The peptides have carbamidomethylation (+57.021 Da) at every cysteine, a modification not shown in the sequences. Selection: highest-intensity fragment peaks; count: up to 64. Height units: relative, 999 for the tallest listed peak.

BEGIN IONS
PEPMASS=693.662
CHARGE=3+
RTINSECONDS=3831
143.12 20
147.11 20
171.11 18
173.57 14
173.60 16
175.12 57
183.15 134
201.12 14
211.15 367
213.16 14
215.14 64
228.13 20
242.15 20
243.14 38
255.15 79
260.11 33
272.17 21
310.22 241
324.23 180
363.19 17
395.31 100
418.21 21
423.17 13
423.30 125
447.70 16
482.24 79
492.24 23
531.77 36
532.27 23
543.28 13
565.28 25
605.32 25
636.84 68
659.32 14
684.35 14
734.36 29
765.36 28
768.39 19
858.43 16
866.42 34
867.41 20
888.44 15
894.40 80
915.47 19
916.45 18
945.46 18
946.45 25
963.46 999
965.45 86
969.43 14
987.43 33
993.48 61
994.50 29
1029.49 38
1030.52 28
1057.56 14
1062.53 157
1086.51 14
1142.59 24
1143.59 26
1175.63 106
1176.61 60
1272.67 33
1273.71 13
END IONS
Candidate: AVGDTVAEDEVVCEIETDK, probability 90%
Chemical formula: C85H139N21O37S | Bond coverage: 11 of 18 | Organism: Homo sapiens | Neutral mass: 2077.964 Da
Assignments:
- 143.12: a2
- 147.11: y1
- 171.11: b2
- 228.13: b3
- 363.19: y3
- 447.70: y7(2+)
- 492.24: y4
- 543.28: b6
- 605.32: y5
- 734.36: y6
- 894.40: y7
- 969.43: b10-H2O
- 987.43: b10
- 993.48: y8
- 1086.51: b11

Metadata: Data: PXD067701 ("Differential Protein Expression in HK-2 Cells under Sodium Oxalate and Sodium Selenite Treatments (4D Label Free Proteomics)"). The biological source of the sample is Homo sapiens. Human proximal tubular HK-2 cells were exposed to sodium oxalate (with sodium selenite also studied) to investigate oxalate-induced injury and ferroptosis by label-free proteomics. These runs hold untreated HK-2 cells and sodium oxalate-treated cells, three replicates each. Sample details: strain: HK-2; material: cells. Proteolysis was carried out with trypsin. Acquisition details: instrument Q Exactive, fragmentation HCD.